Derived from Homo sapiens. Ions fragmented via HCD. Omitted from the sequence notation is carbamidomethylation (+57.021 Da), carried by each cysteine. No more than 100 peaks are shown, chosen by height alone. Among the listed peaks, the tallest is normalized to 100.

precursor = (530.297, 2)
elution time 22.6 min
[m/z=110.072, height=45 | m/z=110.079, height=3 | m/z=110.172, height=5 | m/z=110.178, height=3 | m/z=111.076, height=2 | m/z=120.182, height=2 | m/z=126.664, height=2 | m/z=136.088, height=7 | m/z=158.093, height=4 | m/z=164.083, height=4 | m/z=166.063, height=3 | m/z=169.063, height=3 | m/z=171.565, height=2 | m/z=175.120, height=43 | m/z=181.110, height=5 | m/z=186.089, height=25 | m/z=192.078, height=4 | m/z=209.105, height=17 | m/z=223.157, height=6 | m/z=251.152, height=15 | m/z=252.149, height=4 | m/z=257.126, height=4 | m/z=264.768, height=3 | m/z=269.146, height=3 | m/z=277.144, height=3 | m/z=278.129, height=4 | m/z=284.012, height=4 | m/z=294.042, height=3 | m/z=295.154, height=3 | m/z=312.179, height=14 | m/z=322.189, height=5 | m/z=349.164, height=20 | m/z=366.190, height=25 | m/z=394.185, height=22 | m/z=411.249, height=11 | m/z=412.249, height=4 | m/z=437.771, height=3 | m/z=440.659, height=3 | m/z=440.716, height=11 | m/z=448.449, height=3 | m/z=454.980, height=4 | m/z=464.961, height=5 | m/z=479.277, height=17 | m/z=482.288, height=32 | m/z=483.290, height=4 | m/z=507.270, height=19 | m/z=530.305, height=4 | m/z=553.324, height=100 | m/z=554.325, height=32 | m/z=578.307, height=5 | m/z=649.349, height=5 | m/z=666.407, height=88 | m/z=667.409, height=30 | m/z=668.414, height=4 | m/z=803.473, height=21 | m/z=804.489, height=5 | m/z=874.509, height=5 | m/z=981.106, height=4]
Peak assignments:
  175.12 y1+
  312.18 y2+
  411.25 y3+
  482.29 y4+
  553.32 y5+
  666.41 y6+
  803.47 y7+
  874.51 y8+
  186.09 b2+
  257.13 b3+
  394.19 b4+
  507.27 b5+
  578.31 b6+
  649.35 b7+
  295.15 y2-NH3+
  169.06 b2-NH3+
  366.19 b8-NH3++
  158.09 a2+
  479.28 a5+
  181.11 int AH-CO
  209.11 int AH
  223.16 int HL-CO
  251.15 int HL
  322.19 int AHL
  110.07 immonium H
  412.25 y3+ 13C
  483.29 y4+ 13C
  554.33 y5+ 13C
  667.41 y6+ 13C
  668.41 y6+ 13C2
Candidate: ANAHLAAVHR (0.99)
Modified residues: none
Formula: C45H74N18O12
Monoisotopic mass: 1058.5734 Da
From protein: Vimentin-type intermediate filament-associated coiled-coil protein (VMAC, Q2NL98)
Protein's organism: Homo sapiens
Stretches of unproven order: A1-N2